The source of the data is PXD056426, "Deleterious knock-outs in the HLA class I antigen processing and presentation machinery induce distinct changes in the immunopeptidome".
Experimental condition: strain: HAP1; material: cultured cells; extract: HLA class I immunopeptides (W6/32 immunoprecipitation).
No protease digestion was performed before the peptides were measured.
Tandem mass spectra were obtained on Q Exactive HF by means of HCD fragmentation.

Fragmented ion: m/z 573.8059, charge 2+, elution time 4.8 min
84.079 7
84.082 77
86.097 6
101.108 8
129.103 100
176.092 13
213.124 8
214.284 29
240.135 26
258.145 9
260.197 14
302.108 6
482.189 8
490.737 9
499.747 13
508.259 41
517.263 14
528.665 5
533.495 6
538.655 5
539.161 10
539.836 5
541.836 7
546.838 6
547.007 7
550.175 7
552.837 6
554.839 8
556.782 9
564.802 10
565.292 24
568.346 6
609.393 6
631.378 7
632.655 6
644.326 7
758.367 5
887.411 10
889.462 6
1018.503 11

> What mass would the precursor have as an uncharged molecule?
From (m/z − 1.00728) × 2 we get 1145.597 Da.

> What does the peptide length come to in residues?
9 residues in total.

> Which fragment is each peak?
260.197 = y2 | 631.378 = y5 | 889.462 = y7 | 1018.503 = y8 | 258.145 = b2 | 644.326 = b5 | 758.367 = b6 | 887.411 = b7 | 508.259 = b8^2+ | 240.135 = b2-H2O | 499.747 = b8-NH3^2+ | 101.108 = a1 | 564.802 = precursor-H2O^2+ | 565.292 = precursor-NH3^2+ | 84.082 = immonium K-NH3 | 86.097 = immonium L/I

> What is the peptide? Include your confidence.
KEEEKNEKL
Probability: 99%

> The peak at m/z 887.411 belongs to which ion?
m/z 887.411 is assigned as b7, that is, the first 7 residues (KEEEKNE), charge 1+.

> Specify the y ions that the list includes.
y2, y5, y7 and y8.